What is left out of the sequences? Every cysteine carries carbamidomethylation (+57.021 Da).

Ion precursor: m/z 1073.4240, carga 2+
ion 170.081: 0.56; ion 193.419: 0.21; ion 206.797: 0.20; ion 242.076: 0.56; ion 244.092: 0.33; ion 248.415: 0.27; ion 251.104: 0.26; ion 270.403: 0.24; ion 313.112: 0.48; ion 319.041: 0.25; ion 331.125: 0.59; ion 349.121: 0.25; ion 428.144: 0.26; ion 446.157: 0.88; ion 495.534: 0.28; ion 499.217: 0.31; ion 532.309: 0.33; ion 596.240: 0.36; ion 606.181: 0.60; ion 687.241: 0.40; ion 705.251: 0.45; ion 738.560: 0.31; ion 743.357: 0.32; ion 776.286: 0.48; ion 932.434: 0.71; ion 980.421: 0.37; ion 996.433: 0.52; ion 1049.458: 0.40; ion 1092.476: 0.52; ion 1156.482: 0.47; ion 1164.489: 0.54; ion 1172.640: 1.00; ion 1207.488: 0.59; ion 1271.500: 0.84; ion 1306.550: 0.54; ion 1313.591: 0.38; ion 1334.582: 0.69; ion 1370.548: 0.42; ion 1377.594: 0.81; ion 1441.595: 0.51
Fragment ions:
- 996.433: y8
- 1156.482: y9
- 1271.500: y10
- 1370.548: y11
- 1441.595: y12
- 331.125: b4
- 446.157: b5
- 606.181: b6
- 705.251: b7
- 776.286: b8
- 932.434: y8-CH4SO
- 1207.488: y10-CH4SO
- 1377.594: y12-CH4SO
- 242.076: b3-H2O
- 313.112: b4-H2O
- 428.144: b5-H2O
- 687.241: b7-H2O
- 244.092: internal GAD
Candidates: {"DSGADCVAVDCPGCM(+15.99)M(+15.99)QIK": "90%"}
Mods: oxidation on M15 and oxidation on M16
Molecular formula: C82H136N24O33S5
Mass error: +1.4 ppm
Intensity explained: 54%
Cleavages seen: 8 of 18
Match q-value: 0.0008
Organism: Pseudoramibacter alactolyticus
Precursor neutral mass: 2144.833 Da

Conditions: Species listed for the study: Anaerostipes caccae and Pseudoramibacter alactolyticus. Recorded for this sample: material: cells; time: mid-exponential phase. Digestion: trypsin. For these measurements the instrument was Q Exactive and fragmentation was done by HCD.